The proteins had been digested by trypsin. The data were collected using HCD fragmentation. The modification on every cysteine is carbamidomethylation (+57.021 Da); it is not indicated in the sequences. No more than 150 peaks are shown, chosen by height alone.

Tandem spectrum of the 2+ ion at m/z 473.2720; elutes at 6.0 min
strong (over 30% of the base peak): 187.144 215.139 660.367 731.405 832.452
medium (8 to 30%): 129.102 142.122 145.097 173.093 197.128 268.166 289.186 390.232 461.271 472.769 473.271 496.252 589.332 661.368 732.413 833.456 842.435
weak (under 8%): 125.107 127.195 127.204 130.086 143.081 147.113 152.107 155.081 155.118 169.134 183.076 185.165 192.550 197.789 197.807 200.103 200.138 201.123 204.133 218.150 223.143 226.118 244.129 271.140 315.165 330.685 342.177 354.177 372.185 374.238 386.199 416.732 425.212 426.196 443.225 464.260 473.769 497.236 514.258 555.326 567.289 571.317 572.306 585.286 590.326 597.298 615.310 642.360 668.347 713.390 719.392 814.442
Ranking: {"ITAAQATAAK": "high, 99%"}
Calculated mass: 944.5291 Da | Explained intensity: 82% | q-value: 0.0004 | Measured neutral mass: 944.529 Da | Order taken from the database: none
Peak assignments: y1-H2O = 129.102; y1-NH3 = 130.086; int AA = 143.081; int TA-CO = 145.097; y1 = 147.113; int TA-H2O = 155.081; int TA = 173.093; a2 = 187.144; b2-H2O = 197.128; int AQ = 200.103; y2-H2O = 200.138; y2-NH3 = 201.123; b2 = 215.139; y2 = 218.150; int TAA-H2O = 226.118; int TAA = 244.129; b3-H2O = 268.166; int AAQ = 271.140; y3 = 289.186; int ATAA = 315.165; y7²⁺ = 330.685; int AAQA = 342.177; int TAAQ = 372.185; y4 = 390.232; y9²⁺ = 416.732; y5 = 461.271; p²⁺ = 473.271; p²⁺ iso1 = 473.769; y6-H2O = 571.317; y6-NH3 = 572.306; y6 = 589.332; y7-H2O = 642.360; y7 = 660.367; y7 iso1 = 661.368; y8-H2O = 713.390; y8 = 731.405; y8 iso1 = 732.413; y9-H2O = 814.442; y9 = 832.452; y9 iso1 = 833.456